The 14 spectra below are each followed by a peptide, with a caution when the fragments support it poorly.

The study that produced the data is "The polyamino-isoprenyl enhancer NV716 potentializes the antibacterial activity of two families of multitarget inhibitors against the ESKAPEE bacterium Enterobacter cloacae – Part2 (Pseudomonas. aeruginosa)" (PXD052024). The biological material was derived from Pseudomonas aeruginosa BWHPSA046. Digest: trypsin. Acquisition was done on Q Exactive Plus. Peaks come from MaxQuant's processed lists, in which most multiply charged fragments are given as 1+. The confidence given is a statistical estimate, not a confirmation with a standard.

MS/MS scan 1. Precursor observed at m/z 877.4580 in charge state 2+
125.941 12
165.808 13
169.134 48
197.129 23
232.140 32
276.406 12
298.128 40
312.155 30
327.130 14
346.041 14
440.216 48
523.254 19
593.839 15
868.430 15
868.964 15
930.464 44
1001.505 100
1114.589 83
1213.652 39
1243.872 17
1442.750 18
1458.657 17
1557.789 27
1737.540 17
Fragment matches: y2 +GR = 232.140 | y8 = 930.464 | y9 +A = 1001.505 | y10 +L = 1114.589 | y11 +V = 1213.652 | y13 +QT = 1442.750 | y14 +D = 1557.789 | b2 +PV = 197.129 | b3 +D = 312.155 | b4 +Q = 440.216 | b5-H2O = 523.254 | a2 = 169.134
Matches:
#1 PVDQTVLANEQVIDGR, probability 99%
Theoretical neutral mass: 1752.9006 Da | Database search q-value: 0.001 | Protein match: Leucine--tRNA ligase (leuS, Q9HX33)

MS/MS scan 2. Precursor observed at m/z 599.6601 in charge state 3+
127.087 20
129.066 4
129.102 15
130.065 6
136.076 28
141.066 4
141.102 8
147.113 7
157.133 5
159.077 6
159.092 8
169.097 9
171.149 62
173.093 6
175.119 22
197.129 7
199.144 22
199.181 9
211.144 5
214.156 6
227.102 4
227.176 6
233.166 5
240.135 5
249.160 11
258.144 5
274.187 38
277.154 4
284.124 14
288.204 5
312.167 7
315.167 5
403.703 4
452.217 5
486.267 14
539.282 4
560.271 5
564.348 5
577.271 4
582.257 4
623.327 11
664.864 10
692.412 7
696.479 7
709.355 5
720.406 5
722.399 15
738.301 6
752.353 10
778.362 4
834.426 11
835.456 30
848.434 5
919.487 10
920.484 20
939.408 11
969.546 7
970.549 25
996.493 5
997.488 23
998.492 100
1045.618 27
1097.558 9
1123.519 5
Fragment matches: y1 +R = 175.119 | y2 +V = 274.187 | y4 +PD = 486.267 | y5 +H = 623.327 | y5++ = 312.167 | y6 +V = 722.399 | y9 +PII = 1045.618 | y12++ +PAD = 664.864 | b2 +AP = 169.097 | b7 = 752.353 | b4-NH3 = 452.217 | a2 = 141.102 | internal PAD = 284.124
Matches:
#1 APEK(carb)PADPIIVHPDVR, probability 35%
#2 something else, probability 65%

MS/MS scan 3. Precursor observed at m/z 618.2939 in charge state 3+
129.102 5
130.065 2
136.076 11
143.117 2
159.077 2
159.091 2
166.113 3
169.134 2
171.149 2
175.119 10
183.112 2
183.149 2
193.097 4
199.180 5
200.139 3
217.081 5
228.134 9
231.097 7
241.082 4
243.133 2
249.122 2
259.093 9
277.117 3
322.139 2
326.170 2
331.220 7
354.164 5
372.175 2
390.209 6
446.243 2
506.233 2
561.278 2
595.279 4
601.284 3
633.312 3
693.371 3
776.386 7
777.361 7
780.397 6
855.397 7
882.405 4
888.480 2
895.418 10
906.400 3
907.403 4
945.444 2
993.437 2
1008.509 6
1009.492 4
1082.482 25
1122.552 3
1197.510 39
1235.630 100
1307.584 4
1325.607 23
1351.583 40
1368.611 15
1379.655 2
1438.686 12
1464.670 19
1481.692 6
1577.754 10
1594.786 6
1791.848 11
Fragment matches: y1 +R = 175.119 | y2 +R = 331.220 | y2++ = 166.113 | y3 +D = 446.243 | y4 +D = 561.278 | y7 +TYG = 882.405 | y8++ +E = 506.233 | y9 +A = 1082.482 | y10 +D = 1197.510 | y11 +K(carb) = 1368.611 | y12 +I = 1481.692 | y13 +L = 1594.786 | b2 +EE = 259.093 | b3 +L = 372.175 | y8-H2O = 993.437 | y11-NH3 = 1351.583 | y12-NH3 = 1464.670 | y13-NH3 = 1577.754 | b2-H2O = 241.082 | b3-H2O = 354.164 | a2 = 231.097 | internal EL = 243.133 | internal TYG = 322.139 | imm Y = 136.076
Matches:
#1 EELIK(carb)DAETYGDDRR, probability 90%
Theoretical neutral mass: 1851.8599 Da | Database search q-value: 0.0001 | Protein match: DNA topoisomerase 4 subunit A (parC, Q9HUK1)

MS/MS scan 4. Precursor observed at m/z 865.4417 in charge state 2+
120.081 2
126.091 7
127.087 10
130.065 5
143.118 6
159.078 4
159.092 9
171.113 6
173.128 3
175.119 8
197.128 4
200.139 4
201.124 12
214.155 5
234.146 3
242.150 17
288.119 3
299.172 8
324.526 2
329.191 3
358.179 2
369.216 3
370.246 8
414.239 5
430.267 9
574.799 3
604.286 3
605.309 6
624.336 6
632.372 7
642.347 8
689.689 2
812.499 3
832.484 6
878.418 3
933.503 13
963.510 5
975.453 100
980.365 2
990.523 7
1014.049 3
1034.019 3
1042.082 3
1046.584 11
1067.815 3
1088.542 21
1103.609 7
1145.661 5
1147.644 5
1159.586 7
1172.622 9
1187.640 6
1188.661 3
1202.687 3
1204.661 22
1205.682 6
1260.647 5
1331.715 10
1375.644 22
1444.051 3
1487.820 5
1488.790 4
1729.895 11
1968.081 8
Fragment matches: y1 +R = 175.119 | y4 +E(cam)FP = 605.309 | y7 +SGE = 878.418 | y8 +P = 975.453 | y9 +L = 1088.542 | y10 +A = 1159.586 | y11 +T = 1260.647 | y12 +D = 1375.644 | b2 +GL = 171.113 | b3 +A = 242.150 | b7 = 642.347 | b7-H2O = 624.336 | a2 = 143.118 | a3 = 214.155 | internal DTA = 288.119 | internal ALPS = 369.216 | imm F = 120.081
Matches:
#1 GLAIDTALPSGEE(cam)FPR, probability 60%
#2 something else, probability 40%

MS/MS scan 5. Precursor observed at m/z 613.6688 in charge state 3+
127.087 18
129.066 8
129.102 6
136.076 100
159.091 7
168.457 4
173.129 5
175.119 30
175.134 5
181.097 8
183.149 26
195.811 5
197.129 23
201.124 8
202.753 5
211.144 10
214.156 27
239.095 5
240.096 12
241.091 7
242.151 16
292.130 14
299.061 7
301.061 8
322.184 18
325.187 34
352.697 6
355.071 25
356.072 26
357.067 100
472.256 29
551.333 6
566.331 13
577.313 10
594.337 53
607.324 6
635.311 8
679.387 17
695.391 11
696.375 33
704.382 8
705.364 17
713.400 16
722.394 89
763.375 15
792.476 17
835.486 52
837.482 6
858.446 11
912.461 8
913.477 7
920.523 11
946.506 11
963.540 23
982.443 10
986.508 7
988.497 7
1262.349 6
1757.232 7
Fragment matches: y1 +R = 175.119 | y4 +TK(carb)F = 594.337 | y5 +Q = 722.394 | y6 +I = 835.486 | y7 +Q = 963.540 | b2 +QL = 242.151 | b5 +PIN = 566.331 | b6 +F = 713.400 | y4-NH3 = 577.313 | y5-H2O = 704.382 | y5-NH3 = 705.364 | y5-H2O++ = 352.697 | y7-NH3 = 946.506 | b6-H2O = 695.391 | b6-NH3 = 696.375 | b7-H2O = 858.446 | b8-H2O = 986.508 | a2 = 214.156 | internal LP-CO = 183.149 | internal LP = 211.144 | internal YQ = 292.130 | internal PIN = 325.187 | internal PINF = 472.256 | internal PINFYQ = 763.375 | imm Y = 136.076
Matches:
#1 QLPINFYQIQTK(carb)FR, probability 90%
Theoretical neutral mass: 1837.9839 Da | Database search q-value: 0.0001 | Protein match: Proline--tRNA ligase (proS, Q9I502)

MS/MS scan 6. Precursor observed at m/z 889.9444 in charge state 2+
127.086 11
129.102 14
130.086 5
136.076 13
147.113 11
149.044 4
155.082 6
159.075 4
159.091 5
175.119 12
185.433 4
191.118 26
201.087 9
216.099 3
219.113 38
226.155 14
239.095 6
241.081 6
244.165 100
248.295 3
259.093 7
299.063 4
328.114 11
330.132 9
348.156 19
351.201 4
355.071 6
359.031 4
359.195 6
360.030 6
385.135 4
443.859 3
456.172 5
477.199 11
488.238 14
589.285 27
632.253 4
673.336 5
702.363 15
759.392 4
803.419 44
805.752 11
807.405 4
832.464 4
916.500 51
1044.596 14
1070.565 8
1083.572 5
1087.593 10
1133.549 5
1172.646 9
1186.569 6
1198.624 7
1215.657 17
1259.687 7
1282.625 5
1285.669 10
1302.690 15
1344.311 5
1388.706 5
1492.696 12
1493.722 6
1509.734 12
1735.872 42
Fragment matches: y1 +K = 147.113 | y2 +P = 244.165 | y3 +D = 359.195 | y4 +E = 488.238 | y5 +T = 589.285 | y6 +L = 702.363 | y7 +T = 803.419 | y8 +L = 916.500 | y9 +K(carb) = 1087.593 | y11 +GA = 1215.657 | y12 +S = 1302.690 | b2 +FA = 219.113 | b3 +E = 348.156 | b4 +E = 477.199 | y1-H2O = 129.102 | y1-NH3 = 130.086 | y2-H2O = 226.155 | y9-NH3 = 1070.565 | y11-NH3 = 1198.624 | y12-NH3 = 1285.669 | y15-H2O++ = 807.405 | a2 = 191.118 | internal AE = 201.087 | internal SGA = 216.099 | internal EE-H2O = 241.081 | internal EE = 259.093 | internal AEE = 330.132
Matches:
#1 FAEESGAK(carb)LTLTEDPK, probability 90%
Theoretical neutral mass: 1777.8734 Da | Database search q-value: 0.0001 | Protein match: Ornithine carbamoyltransferase, catabolic (arcB, P08308)

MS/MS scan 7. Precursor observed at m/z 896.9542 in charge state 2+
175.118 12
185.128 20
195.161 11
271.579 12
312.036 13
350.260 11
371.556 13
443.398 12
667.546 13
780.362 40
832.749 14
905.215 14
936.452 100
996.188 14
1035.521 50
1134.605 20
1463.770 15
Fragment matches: y1 +R = 175.118 | y6 = 780.362 | y8 +GV = 936.452 | y9 +V = 1035.521 | b2 +AL = 185.128
Matches:
#1 ALVNNM(ox)VVGVSQGFE(cam)R, probability 35%
#2 something else, probability 65%

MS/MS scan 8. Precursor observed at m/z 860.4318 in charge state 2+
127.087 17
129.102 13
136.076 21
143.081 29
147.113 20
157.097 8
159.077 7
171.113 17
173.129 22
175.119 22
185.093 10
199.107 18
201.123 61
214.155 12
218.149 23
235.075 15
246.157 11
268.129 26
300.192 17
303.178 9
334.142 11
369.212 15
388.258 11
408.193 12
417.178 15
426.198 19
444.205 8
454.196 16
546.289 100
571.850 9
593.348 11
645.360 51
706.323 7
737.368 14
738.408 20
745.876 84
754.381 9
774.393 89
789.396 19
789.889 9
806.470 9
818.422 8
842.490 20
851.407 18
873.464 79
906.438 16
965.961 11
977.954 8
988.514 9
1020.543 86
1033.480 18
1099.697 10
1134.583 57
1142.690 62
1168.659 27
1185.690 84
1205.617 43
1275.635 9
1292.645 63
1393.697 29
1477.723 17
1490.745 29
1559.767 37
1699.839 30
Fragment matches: y1 +K = 147.113 | y5 = 546.289 | y6 +V = 645.360 | y7 +E = 774.393 | y8 +V = 873.464 | y9 +F = 1020.543 | y10 +N = 1134.583 | y11 +A = 1205.617 | y12 +S = 1292.645 | y13 +T = 1393.697 | y14 +P = 1490.745 | y14++ = 745.876 | y15++ +S = 789.396 | b2 +AA = 143.081 | y1-H2O = 129.102 | y12-NH3 = 1275.635 | y14-NH3++ = 737.368 | y15-H2O = 1559.767 | internal VG = 157.097 | internal AS = 159.077 | internal PT-CO = 171.113 | internal SP = 185.093 | internal PT = 199.107
Matches:
#1 AASPTSANFVEVGQS(fo)VK, probability 85%
#2 something else, probability 15%
Theoretical neutral mass: 1718.8475 Da | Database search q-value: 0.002 | Protein match: Biotin carboxyl carrier protein of acetyl-CoA carboxylase (accB, P37799)

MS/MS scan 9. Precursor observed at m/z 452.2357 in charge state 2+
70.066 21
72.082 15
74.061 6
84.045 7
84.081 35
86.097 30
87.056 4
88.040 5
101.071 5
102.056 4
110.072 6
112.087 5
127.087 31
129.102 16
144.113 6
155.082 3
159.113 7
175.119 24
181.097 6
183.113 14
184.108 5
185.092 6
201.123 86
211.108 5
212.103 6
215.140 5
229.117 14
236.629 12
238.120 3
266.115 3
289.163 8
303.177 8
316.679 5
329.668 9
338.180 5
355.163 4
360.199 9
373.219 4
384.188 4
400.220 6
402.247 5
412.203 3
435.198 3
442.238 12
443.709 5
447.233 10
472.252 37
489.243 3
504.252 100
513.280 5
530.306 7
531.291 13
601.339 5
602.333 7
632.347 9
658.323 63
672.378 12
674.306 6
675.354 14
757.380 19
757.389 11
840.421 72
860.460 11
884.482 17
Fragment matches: y1 +R = 175.119 | y4 +NGT = 447.233 | y5 +G = 504.252 | y6 +K = 632.347 | y6++ = 316.679 | y7++ +S = 360.199 | b2 +PS = 185.092 | b4 +SK = 400.220 | imm P = 70.066 | imm T = 74.061 | imm K-NH3 = 84.081 | imm N = 87.056 | imm R-NH3 = 112.087
Matches:
#1 PSSKGNGTR, probability 45%
#2 something else, probability 55%

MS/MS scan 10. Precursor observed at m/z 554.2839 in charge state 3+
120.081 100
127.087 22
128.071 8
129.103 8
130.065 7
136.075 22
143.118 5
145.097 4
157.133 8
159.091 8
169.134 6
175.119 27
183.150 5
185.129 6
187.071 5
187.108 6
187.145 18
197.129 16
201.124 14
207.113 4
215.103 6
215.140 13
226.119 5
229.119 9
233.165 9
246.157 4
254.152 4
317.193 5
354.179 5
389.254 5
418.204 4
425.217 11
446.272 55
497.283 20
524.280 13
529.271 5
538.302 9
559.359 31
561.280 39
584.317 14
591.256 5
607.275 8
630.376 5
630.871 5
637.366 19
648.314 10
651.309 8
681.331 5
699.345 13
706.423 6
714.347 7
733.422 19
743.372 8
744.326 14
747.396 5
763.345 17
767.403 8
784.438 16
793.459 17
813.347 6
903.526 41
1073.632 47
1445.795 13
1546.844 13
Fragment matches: y1 +R = 175.119 | y2 +A = 246.157 | y3 +A = 317.193 | y5 +PM(ox) = 561.280 | y6 +S = 648.314 | y7 +D = 763.345 | b5 = 538.302 | b6 +V = 637.366 | b7 +F = 784.438 | y5-CH4SO = 497.283 | y6-CH4SO = 584.317 | y7-CH4SO = 699.345 | b7-NH3 = 767.403 | a2 = 183.150 | internal PQQ = 354.179 | internal PQQA = 425.217 | internal PQQAV = 524.280 | imm F = 120.081
Matches:
#1 LPQQAVFLDSPM(ox)AAR at M+1, probability 75%
#2 LPQQ(deam)AVFLDSPM(ox)AAR, probability 5%
#3 LPQ(deam)QAVFLDSPM(ox)AAR, probability 5%
Deamidation and a 13C precursor both add about 1 Da.

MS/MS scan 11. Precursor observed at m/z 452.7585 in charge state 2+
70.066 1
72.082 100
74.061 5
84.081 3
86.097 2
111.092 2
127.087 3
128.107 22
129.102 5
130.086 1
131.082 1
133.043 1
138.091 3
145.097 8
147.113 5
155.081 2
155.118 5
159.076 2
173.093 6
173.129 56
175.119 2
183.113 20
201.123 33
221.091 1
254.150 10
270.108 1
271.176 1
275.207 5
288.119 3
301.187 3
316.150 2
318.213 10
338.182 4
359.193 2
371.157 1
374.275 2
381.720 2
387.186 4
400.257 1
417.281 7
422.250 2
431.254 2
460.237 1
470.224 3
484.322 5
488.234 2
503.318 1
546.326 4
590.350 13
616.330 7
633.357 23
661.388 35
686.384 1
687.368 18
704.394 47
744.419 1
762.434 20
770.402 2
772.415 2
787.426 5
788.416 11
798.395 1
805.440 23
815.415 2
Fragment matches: y1 +K = 147.113 | y2 +K(carb) = 318.213 | y3 +V = 417.281 | y4 +E = 546.326 | y5 +S = 633.357 | y6 +A = 704.394 | y7 +T = 805.440 | b2 +VT = 201.123 | b4 +AS = 359.193 | b5 +E = 488.234 | y1-H2O = 129.102 | y1-NH3 = 130.086 | y2-NH3 = 301.187 | y3-NH3 = 400.257 | y5-NH3 = 616.330 | y6-H2O = 686.384 | y6-NH3 = 687.368 | y7-H2O = 787.426 | y7-NH3 = 788.416 | b2-H2O = 183.113 | b3-H2O = 254.150 | b5-H2O = 470.224 | a2 = 173.129 | a5 = 460.237 | internal AS-CO = 131.082 | internal TA-CO = 145.097 | internal TA-H2O = 155.081 | internal AS = 159.076 | internal TA = 173.093 | internal ASE-H2O = 270.108 | internal VK(carb) = 271.176 | internal ASE = 288.119 | internal SEV = 316.150 | internal ASEV = 387.186 | imm V = 72.082 | imm T = 74.061 | imm K-NH3 = 84.081
Matches:
#1 VTASEVK(carb)K, probability 90%
Theoretical neutral mass: 903.5025 Da | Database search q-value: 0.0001 | Protein match: Dihydrolipoyl dehydrogenase (lpdG, Q9I3D1)

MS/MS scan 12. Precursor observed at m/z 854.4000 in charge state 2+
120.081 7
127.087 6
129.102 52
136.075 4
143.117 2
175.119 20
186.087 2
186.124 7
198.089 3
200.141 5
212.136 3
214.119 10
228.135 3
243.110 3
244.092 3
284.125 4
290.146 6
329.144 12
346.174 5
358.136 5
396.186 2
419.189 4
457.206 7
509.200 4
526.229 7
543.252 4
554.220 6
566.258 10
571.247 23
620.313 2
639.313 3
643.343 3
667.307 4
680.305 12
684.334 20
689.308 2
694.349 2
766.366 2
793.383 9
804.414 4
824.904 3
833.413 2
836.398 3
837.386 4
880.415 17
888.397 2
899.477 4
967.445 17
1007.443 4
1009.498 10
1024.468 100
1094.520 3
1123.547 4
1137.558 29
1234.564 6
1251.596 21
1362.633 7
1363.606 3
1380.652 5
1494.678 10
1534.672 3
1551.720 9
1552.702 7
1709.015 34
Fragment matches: y1 +R = 175.119 | y2 +D = 290.146 | y3 +E = 419.189 | y4 +F = 566.258 | y5 +N = 680.305 | y6 +L = 793.383 | y7 +S = 880.415 | y8 +S = 967.445 | y9 +G = 1024.468 | y10 +L = 1137.558 | y11 +N = 1251.596 | y13 +DQ = 1494.678 | y14 +G = 1551.720 | b2 +(cam)-VG = 214.119 | b3 +D = 329.144 | b4 +Q = 457.206 | b5 +N = 571.247 | b6 +L = 684.334 | y9-NH3 = 1007.443 | y11-NH3 = 1234.564 | y12-NH3 = 1362.633 | y14-NH3 = 1534.672 | b5-NH3 = 554.220 | b6-NH3 = 667.307 | a1 = 129.102 | a2 = 186.124 | a5 = 543.252 | internal NL-CO = 200.141 | internal NL = 228.135 | internal QN = 243.110 | internal DQ = 244.092 | internal DQN = 358.136 | imm F = 120.081
Matches:
#1 (cam)-VGDQNLGSSLNFEDR, probability 80%
#2 something else, probability 20%

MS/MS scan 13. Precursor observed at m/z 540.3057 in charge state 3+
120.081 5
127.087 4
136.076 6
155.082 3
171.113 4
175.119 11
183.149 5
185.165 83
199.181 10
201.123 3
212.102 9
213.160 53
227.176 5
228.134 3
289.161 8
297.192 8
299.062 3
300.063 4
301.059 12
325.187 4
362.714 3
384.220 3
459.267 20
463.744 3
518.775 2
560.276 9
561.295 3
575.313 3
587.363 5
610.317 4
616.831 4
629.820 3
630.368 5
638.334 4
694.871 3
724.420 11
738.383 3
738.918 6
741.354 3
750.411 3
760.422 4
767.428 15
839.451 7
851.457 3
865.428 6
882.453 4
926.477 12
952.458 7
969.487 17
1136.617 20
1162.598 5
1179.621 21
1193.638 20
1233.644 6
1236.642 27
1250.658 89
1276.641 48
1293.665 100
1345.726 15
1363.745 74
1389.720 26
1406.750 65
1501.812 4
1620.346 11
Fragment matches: y1 +R = 175.119 | y2 +N = 289.161 | y4 +GI = 459.267 | y5 +K(carb) = 630.368 | y6 +H = 767.428 | y6++ = 384.220 | y7 +D = 882.453 | y8 +S = 969.487 | y10 +PL = 1179.621 | y11 +G = 1236.642 | y12 +G = 1293.665 | y13 +I = 1406.750 | y14++ +L = 760.422 | b2 +VL = 213.160 | y7-NH3 = 865.428 | y8-NH3 = 952.458 | y10-NH3 = 1162.598 | y11-NH3++ = 610.317 | y12-NH3 = 1276.641 | y12-H2O++ = 638.334 | y13-NH3 = 1389.720 | y13-H2O++ = 694.871 | y14-H2O = 1501.812 | a2 = 185.165 | internal GP-CO = 127.087 | internal GP = 155.082 | internal IG = 171.113 | internal LI-CO = 199.181 | internal LS = 201.123 | internal GGP = 212.102 | internal LI = 227.176 | internal IN = 228.134 | internal IGGP = 325.187
Matches:
#1 VLIGGPLSDHK(carb)GINR, probability 90%
Theoretical neutral mass: 1617.8951 Da | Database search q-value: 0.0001 | Protein match: Pyruvate kinase (pyk, A0A069PYA5)

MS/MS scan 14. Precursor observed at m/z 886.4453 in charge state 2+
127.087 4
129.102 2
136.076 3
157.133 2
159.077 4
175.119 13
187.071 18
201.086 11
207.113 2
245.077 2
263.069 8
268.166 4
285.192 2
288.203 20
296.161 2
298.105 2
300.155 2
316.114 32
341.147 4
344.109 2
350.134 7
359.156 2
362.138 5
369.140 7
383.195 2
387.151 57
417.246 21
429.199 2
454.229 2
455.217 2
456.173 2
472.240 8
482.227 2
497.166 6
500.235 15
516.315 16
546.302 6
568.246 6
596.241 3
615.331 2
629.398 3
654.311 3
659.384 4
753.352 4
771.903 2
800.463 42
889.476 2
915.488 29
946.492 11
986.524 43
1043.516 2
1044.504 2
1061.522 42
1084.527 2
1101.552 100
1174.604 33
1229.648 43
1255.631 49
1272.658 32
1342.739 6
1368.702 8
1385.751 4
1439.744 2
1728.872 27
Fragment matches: y1 +R = 175.119 | y2 +L = 288.203 | y3 +E = 417.246 | y4 +V = 516.315 | y5 +I = 629.398 | y7 +GN = 800.463 | y8 +D = 915.488 | y9 +A = 986.524 | y10 +D = 1101.552 | y11 +K(carb) = 1272.658 | b2 +AD = 187.071 | b3 +E = 316.114 | b4 +A = 387.151 | b5 +I = 500.235 | b8++ +K(carb)DA = 429.199 | y10-NH3 = 1084.527 | y11-NH3 = 1255.631 | y12-NH3 = 1368.702 | y13-NH3 = 1439.744 | b3-H2O = 298.105 | b4-H2O = 369.140 | b5-H2O = 482.227 | b6-NH3 = 654.311 | a2 = 159.077 | a4 = 359.156 | a5 = 472.240 | internal EA = 201.086 | internal DE = 245.077 | internal IK(carb) = 285.192
Matches:
#1 ADEAIK(carb)DADGNIVELR, probability 90%
Theoretical neutral mass: 1770.8748 Da | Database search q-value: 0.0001 | Protein match: Glutamine--tRNA ligase (glnS, Q9I2U8)